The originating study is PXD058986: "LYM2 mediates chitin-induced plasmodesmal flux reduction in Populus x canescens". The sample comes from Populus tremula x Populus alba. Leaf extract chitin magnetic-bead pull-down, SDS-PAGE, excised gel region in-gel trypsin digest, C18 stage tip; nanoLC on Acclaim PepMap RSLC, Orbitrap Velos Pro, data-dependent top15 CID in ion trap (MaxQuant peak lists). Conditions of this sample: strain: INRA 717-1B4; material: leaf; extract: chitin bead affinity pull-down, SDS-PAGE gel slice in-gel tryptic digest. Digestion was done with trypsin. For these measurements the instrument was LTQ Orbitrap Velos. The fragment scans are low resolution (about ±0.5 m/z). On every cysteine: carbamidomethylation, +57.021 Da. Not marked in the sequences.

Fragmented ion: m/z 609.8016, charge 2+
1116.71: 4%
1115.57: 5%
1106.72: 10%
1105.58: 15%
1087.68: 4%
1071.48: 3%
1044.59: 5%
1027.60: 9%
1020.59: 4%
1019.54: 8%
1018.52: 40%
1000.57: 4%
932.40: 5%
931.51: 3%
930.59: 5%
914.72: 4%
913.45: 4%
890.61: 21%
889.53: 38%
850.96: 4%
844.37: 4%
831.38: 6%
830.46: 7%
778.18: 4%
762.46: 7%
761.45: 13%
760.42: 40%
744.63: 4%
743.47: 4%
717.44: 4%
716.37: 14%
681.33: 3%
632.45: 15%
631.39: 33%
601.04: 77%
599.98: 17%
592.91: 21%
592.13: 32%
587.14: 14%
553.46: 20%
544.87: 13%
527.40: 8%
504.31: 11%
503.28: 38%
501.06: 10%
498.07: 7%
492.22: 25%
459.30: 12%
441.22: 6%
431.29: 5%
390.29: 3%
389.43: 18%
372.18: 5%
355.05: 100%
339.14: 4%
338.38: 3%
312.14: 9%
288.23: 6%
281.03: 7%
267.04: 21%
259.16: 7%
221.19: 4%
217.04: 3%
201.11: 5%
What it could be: {"LSEEEQNTLR": "99%"}
Modified residues: none; Elemental formula: C49H83N15O21; Precursor mass error: -0.1 ppm; Bonds covered: 9 of 9; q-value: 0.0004; Measured neutral mass: 1217.589 Da; Residues the ladder does not order: none
Assigned peaks: 201.11 [b2], 288.23 [y2], 312.14 [b3-H2O], 389.43 [y3], 390.29 [y3 13C], 431.29 [a4], 441.22 [b4-H2O], 459.30 [b4], 503.28 [y4], 504.31 [y4 13C], 553.46 [y9²⁺], 601.04 [parent-H2O²⁺], 631.39 [y5], 632.45 [y5 13C], 716.37 [b6], 717.44 [b6 13C], 743.47 [y6-NH3], 760.42 [y6], 761.45 [y6 13C], 830.46 [b7], 889.53 [y7], 890.61 [y7 13C], 913.45 [b8-H2O], 1000.57 [y8-H2O], 1018.52 [y8], 1019.54 [y8 13C], 1027.60 [b9-NH3], 1044.59 [b9], 1105.58 [y9], 1106.72 [y9 13C]